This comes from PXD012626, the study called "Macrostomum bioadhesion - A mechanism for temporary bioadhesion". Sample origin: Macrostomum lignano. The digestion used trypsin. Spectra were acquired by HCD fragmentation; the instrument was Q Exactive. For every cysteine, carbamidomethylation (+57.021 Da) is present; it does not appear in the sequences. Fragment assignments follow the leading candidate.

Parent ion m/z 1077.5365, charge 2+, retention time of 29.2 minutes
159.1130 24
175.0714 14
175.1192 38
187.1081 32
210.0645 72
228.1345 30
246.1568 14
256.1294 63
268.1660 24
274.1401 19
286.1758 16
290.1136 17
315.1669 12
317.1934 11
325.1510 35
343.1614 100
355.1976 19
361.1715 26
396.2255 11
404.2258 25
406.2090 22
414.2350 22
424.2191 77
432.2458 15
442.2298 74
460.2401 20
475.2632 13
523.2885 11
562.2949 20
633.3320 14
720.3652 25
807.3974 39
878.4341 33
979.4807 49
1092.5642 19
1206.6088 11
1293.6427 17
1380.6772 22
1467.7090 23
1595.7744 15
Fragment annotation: 159.1130 SV-CO internal | 175.0714 b2 | 175.1192 y1 | 187.1081 SV internal | 228.1345 VQ internal | 246.1568 y2 | 256.1294 b3-H2O | 268.1660 VSV-H2O internal | 274.1401 b3 | 286.1758 VSV internal | 315.1669 VQS internal | 317.1934 y3 | 343.1614 b4-H2O | 361.1715 b4 | 404.2258 y4 | 414.2350 SVVQ internal | 432.2458 a5 | 442.2298 b5-H2O | 460.2401 b5 | 475.2632 y5 | 562.2949 y6 | 633.3320 y7 | 720.3652 y8 | 807.3974 y9 | 878.4341 y10 | 979.4807 y11 | 1092.5642 y12 | 1206.6088 y13 | 1293.6427 y14 | 1380.6772 y15 | 1467.7090 y16 | 1595.7744 y17
Best hit: SSVSVVQSSSNLTASSASASAAR
Chance of being right: 99%
Elemental formula: C85H148N28O37
Calculated monoisotopic mass: 2153.0560 Da
Backbone bonds with an ion: 21 of 22
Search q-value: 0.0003